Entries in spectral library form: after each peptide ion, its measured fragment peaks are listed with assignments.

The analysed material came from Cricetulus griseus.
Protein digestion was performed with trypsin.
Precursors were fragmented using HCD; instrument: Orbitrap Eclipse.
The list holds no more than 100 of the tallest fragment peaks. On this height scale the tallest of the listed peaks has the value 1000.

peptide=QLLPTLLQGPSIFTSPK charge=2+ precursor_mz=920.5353
-----
149.6320   20
149.7434   31
155.0816   23
169.0974   23
175.1190   77
181.0972   19
181.6220   27
183.1495   17
197.1284   17
199.1081   16
201.1236   39
214.1553   59 <a(2)>
224.1394   22 <b(2)-H2O>
229.1183   28
237.1236   210
242.1502   110 <b(2)>
244.1658   32 <y(2)>
265.1186   144
268.1659   34
270.1088   82
279.0979   25
294.1816   26
303.1779   38
312.1558   17
312.1921   30
331.1987   19 <y(3)>
337.2239   28 <b(3)-H2O>
355.2346   135 <b(3)>
362.1360   32
380.1459   867
383.1934   16
389.1827   26
404.2261   99
417.1777   49
425.2766   24
465.2353   65
475.2192   23
477.1985   19
493.2301   55
502.2672   21
508.2771   28
517.3102   42
518.3041   21
526.2881   20
530.2615   36
553.3351   29 <b(5)>
579.3145   69 <y(5)>
588.3474   83
613.2987   20
631.3098   16
631.3828   17
664.8525   33
665.3519   39
666.4196   20 <b(6)>
668.3605   16
673.8575   292
674.3591   437
716.4058   68
730.4004   56
730.9015   80
743.4201   95 <y(14) 2+>
759.3670   19
799.9620   25 <y(15) 2+>
800.4625   31 <y(15) 2+ M+1>
806.9678   61
817.4535   183
876.4823   37 <y(8)>
911.5291   53 <precursor-H2O 2+>
916.4862   51 <y(9)-NH3>
930.5377   110
933.5047   121 <y(9)>
943.4869   17
959.5526   33
1029.5675   16
1043.5591   15 <y(10)-H2O>
1044.5376   42 <y(10)-NH3>
1058.6212   57
1061.5632   70 <y(10)>
1077.6055   111
1173.6219   61
1174.6473   92 <y(11)>
1192.6323   41
1244.6571   43
1249.6531   90
1250.6562   107
1258.7379   28
1287.7334   27 <y(12)>
1315.6992   27
1329.6882   35
1345.7673   66
1346.7062   714
1347.7095   1000
1388.7756   24 <y(13)>
1416.7417   16
1459.7942   20
1460.7983   28
1485.8308   249 <y(14)>
1574.8149   35
1575.8201   58
1598.9138   19 <y(15)>
-----
Probability: 99%

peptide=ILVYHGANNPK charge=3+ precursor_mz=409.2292
-----
120.0809   212
129.0660   40 <internal GA>
129.1024   766 <y(1)-H2O>
130.0864   148 <y(1)-NH3>
131.1180   44
133.0431   42
136.0759   337 <immonium Y>
141.1025   35
143.1180   61
147.1130   191 <y(1)>
159.0767   29
166.0613   42
169.0974   50
171.1495   64
173.0924   34
173.1287   49
175.1192   155
181.6230   32
185.1651   221 <internal LV-CO>
186.1240   132
187.1080   38
195.0878   45 <internal HG>
197.1288   91
199.1808   354 <a(2)>
201.1237   30
204.1347   94
207.1131   52
213.0873   140
213.1601   123 <internal LV>
214.1553   34
223.1444   31
226.1554   108 <y(2)-H2O>
227.1757   65 <b(2)>
228.1712   33
235.1438   192
240.1348   35
242.1503   42
244.1660   272 <y(2)>
273.1352   83 <internal YH-CO>
284.1037   51
284.1611   30
290.1466   33
301.1301   187 <internal YH>
310.1768   132
312.1559   100
317.2189   36
338.4907   31
341.1828   48 <y(3)-NH3>
344.1651   53
357.1533   30 <internal GANN>
358.2101   39 <y(3)>
359.2408   28
360.6759   38 <y(7)-NH3 2+>
366.8010   34
369.1890   1000 <y(7) 2+>
398.2045   152
400.1987   114 <internal VYH>
421.2095   47
433.2018   135
442.2094   29 <y(8)-NH3 2+>
446.7359   35
450.7205   469 <y(8) 2+>
462.2043   67
468.2468   36
470.7174   157
472.2505   48 <y(4)>
480.2465   57
482.7366   31
485.2885   36
487.2890   43
494.2114   109
497.2728   140
500.2549   253 <y(9) 2+>
502.2502   66
502.5775   29
520.2516   117
528.7540   55
543.2902   70 <y(5)>
550.2513   39
556.7977   275 <y(10) 2+>
561.2897   44
563.2766   41
568.2614   45
583.2847   41 <y(6)-NH3>
600.3115   795 <y(6)>
641.3052   62
657.2753   53
675.3676   37
680.3378   52
683.2886   49
720.3470   34 <y(7)-NH3>
737.3705   362 <y(7)>
755.3997   48
756.3440   35
775.4143   38
794.3211   73
812.3317   217
869.4274   64
900.4337   211 <y(8)>
940.4270   109
-----
Probability: 99%

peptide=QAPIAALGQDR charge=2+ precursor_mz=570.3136
-----
110.0715   11
120.0811   17
127.0869   15
129.1025   22
136.0760   32
147.1131   15
154.0978   150
155.0818   131
172.1084   225 <a(2)>
175.1194   83 <y(1)>
182.0929   268 <b(2)-H2O>
183.0769   38 <b(2)-NH3>
183.1496   326 <internal PI-CO>
200.1035   162 <b(2)>
211.1446   155 <internal PI>
217.1343   12
260.6721   11
279.1461   15 <b(3)-H2O>
280.1300   110 <b(3)-NH3>
282.1820   102 <internal API>
290.1467   17 <y(2)>
297.1566   32 <b(3)>
299.1398   27
325.2244   15
344.2382   10
345.7253   16
353.2195   83 <internal APIA>
364.2355   11
365.2195   121
392.2305   22 <b(4)-H2O>
393.2146   146 <b(4)-NH3>
407.2100   37
410.2410   12 <b(4)>
418.2057   23 <y(3)>
438.3086   14
452.7493   13
458.2007   15 <y(4)-NH3>
463.2675   18 <b(5)-H2O>
464.2516   155 <b(5)-NH3>
466.3036   30 <internal PIAAL>
470.7653   467 <y(9) 2+>
475.2271   328 <y(4)>
481.2781   12 <b(5)>
497.2511   32
506.2837   17 <y(10) 2+>
520.3372   18
534.3052   11 <b(6)-H2O>
535.2893   62 <b(6)-NH3>
538.7858   11
561.3085   402 <precursor-H2O 2+>
588.3116   285 <y(5)>
615.3112   10
659.3486   424 <y(6)>
713.3614   10 <y(7)-NH3>
716.3583   13
730.3855   735 <y(7)>
766.4100   15
783.3576   24
813.4113   44
843.4696   146 <y(8)>
896.4410   18
919.4131   10
922.5047   20 <y(9)-H2O>
923.5001   23 <y(9)-NH3>
940.5226   1000 <y(9)>
1011.5590   20 <y(10)>
-----
Probability: 99%